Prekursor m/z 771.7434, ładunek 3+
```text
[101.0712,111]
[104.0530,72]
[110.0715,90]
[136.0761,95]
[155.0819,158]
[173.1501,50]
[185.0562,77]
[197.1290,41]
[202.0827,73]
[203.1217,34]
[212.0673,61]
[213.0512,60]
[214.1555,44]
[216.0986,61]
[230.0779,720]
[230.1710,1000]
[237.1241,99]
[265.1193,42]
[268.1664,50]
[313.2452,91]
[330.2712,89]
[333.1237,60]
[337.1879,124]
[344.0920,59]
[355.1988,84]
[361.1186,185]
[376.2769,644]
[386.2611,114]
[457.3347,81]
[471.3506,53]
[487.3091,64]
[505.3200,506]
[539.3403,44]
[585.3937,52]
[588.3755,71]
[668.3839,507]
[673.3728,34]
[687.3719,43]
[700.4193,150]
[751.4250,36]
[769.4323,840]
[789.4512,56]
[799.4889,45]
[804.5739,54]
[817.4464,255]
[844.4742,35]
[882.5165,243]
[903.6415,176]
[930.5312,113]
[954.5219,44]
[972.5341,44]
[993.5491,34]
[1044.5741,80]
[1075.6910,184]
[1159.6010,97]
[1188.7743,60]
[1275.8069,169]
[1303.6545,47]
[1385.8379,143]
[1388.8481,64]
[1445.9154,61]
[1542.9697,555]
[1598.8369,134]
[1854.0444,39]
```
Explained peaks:
* 376.28 = y1
* 505.32 = y2
* 668.38 = y3
* 769.43 = y4
* 882.52 = y5
* 1854.04 = y12
* 230.08 = b2
* 361.12 = b3
* 817.45 = b5
* 930.53 = b6
* 1044.57 = b7
* 1159.60 = b8
* 1303.65 = b10
* 487.31 = y2-H2O
* 751.43 = y4-H2O
* 993.55 = y6-NH3
* 212.07 = b2-H2O
* 213.05 = b2-NH3
* 344.09 = b3-NH3
* 202.08 = a2
* 333.12 = a3
* 789.45 = a5
* 216.10 = int SQ
* 237.12 = int TY-CO
* 265.12 = int TY
* 457.33 = int VK(+229.16)
* 471.35 = int K(+229.16)L
* 585.39 = int K(+229.16)LN
* 588.38 = int MVK(+229.16)
* 700.42 = int K(+229.16)LND
* 101.07 = immonium Q
* 104.05 = immonium M
* 136.08 = immonium Y
* 230.17 = intact tag
Candidates, best first:
1) DNMVK(+229.16)LNDGSQITYEK(+229.16) (firm, 99%)
Formula: C94[13C]8H167N23[15N]2O33S
Precursor error: -0.2 ppm
Share of listed intensity explained: 69%
Cleavages seen: 13 of 15
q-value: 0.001
Neutral mass: 2312.208 Da
Order not fixed by the main ion series: D1-N2, G9-S10

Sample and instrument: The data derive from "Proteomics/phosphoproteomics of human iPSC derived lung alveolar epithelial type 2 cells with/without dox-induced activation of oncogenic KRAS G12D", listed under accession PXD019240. Species of origin: Homo sapiens. Sample conditions: strain: iPSC line with NKX2-1 GFP and SFTPC tdTomato reporters; material: iPSC-derived alveolar epithelial type 2 cells; genotype: doxycycline-inducible KRAS G12D in AAVS1; extract: whole proteome; tmt mix: doxycycline vs vehicle. Enzyme used for proteolysis: trypsin. Which instrument? Q Exactive HF-X. Fragment peaks have been charge-reduced to 1+ wherever their charge could be determined.